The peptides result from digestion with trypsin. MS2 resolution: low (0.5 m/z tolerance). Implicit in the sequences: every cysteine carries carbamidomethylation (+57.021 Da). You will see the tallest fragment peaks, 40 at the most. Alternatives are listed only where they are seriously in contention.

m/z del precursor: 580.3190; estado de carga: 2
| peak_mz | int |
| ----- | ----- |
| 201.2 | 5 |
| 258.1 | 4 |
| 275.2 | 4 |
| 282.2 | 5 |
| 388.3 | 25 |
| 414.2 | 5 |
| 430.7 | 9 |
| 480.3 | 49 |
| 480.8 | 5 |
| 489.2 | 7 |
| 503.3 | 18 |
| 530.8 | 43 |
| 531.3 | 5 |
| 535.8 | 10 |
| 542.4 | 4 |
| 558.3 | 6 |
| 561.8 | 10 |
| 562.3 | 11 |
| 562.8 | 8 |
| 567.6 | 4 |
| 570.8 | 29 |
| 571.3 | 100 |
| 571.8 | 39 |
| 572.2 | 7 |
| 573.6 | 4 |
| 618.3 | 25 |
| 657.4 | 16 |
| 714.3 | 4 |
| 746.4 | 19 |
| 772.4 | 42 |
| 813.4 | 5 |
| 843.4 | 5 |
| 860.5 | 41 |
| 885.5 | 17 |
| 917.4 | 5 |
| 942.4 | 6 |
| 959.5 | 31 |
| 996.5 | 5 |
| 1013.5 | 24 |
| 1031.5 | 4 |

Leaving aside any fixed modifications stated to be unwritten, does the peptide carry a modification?
No modifications to list.

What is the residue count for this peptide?
The peptide is 10 residues long.

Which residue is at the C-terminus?
Lysine, i.e. K.

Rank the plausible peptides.
#1 VTVNKDDIQK | high

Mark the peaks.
{"275.2": "y2", "388.3": "y3", "503.3": "y4", "618.3": "y5", "746.4": "y6", "860.5": "y7", "430.7": "y7^2", "959.5": "y8", "480.3": "y8^2", "530.8": "y9^2", "201.2": "b2", "414.2": "b4", "542.4": "b5", "657.4": "b6", "772.4": "b7", "885.5": "b8", "1013.5": "b9", "258.1": "y2-17", "843.4": "y7-17", "942.4": "y8-17", "282.2": "b3-18", "996.5": "b9-17", "571.3": "p-18^2"}

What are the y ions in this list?
y2, y3, y4, y5, y6, y7, y8 and y9.

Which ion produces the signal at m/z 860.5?
Identity of m/z 860.5: y7 - the last 7 residues (NKDDIQK), charge 1+.

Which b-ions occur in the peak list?
b2, b4, b5, b6, b7, b8 and b9.